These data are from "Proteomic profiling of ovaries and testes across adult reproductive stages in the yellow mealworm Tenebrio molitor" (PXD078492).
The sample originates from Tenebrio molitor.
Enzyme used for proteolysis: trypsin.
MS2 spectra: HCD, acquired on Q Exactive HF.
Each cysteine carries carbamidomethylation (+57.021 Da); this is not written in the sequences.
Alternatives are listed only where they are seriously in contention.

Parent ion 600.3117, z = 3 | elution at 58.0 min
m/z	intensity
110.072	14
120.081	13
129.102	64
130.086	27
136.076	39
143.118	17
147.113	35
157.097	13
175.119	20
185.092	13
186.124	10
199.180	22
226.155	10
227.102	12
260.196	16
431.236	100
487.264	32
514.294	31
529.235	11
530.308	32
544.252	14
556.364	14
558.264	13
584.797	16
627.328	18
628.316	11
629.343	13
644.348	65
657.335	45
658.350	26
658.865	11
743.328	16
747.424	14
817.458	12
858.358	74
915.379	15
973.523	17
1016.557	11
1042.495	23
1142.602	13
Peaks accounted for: 175.119 is y1 +R | 431.236 is y4 +GAQ | 530.308 is y5 +V | 644.348 is y6 +N | 1142.602 is y12 | 558.264 is b5 | 657.335 is b6 +V | 1042.495 is b11 | 143.118 is a2 | 629.343 is a6 | 129.102 is int(VG-CO) | 157.097 is int(VG) | 185.092 is int(PS) | 110.072 is imm H | 136.076 is imm Y
Shortlist: {"LGYSHVPSGSGLNVGAQR": 0.90}
Formula: C77H123N25O25 | Calculated mass: 1797.9122 Da | Intensity explained: 50% | Source protein: Attacin 2 (GEV33_010726, A0A345F0W2) | Protein positions: 92-109 | Order taken from the database: L1-H5, P7-G11, G15-Q17